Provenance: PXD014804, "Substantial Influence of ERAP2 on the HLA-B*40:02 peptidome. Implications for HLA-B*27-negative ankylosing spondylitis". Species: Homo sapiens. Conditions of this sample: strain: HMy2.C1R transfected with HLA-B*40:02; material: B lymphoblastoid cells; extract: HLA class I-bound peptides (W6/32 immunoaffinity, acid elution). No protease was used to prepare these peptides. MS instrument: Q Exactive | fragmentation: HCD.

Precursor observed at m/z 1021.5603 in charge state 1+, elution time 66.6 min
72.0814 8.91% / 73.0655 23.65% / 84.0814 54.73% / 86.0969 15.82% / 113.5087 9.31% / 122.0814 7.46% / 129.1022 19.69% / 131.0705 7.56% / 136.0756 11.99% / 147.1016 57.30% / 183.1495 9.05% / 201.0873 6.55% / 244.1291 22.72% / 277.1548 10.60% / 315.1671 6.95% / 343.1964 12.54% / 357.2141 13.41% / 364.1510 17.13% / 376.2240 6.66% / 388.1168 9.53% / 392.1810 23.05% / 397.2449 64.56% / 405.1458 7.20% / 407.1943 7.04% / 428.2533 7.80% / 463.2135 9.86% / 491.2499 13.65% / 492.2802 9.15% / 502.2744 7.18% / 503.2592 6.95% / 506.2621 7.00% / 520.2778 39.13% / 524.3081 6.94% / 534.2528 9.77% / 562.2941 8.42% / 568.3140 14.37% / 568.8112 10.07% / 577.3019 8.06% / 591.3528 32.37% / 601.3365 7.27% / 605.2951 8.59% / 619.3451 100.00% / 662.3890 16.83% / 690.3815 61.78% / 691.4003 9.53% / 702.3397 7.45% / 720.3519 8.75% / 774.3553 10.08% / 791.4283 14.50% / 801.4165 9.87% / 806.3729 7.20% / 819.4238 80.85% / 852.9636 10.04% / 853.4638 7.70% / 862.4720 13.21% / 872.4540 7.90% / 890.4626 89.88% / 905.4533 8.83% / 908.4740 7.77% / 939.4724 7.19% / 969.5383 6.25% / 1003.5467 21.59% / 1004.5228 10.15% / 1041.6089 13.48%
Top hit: KDLYVAEAL (very strong)
Intensity explained: 60%
Backbone bonds with an ion: 7 of 8
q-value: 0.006
Protein: Outer dense fiber protein 2 (ODF2, Q5BJF6)
Protein positions: 430-438
Organism: Homo sapiens
Observed mass: 1020.553 Da
Order not fixed by the main ion series: K1-D2
Assigned peaks:
m/z 72.0814: imm(V)
m/z 84.0814: imm(K-NH3)
m/z 86.0969: imm(L/I)
m/z 136.0756: imm(Y)
m/z 201.0873: int AE
m/z 244.1291: b2
m/z 277.1548: int LY
m/z 357.2141: b3
m/z 376.2240: int LYV
m/z 392.1810: int DLY
m/z 491.2499: int DLYV
m/z 492.2802: a4
m/z 520.2778: b4
m/z 591.3528: a5
m/z 601.3365: b5-H2O
m/z 619.3451: b5
m/z 662.3890: a6
m/z 690.3815: b6
m/z 791.4283: a7
m/z 801.4165: b7-H2O
m/z 819.4238: b7
m/z 862.4720: a8
m/z 872.4540: b8-H2O
m/z 890.4626: b8
m/z 1003.5467: prec-H2O
m/z 1004.5228: prec-NH3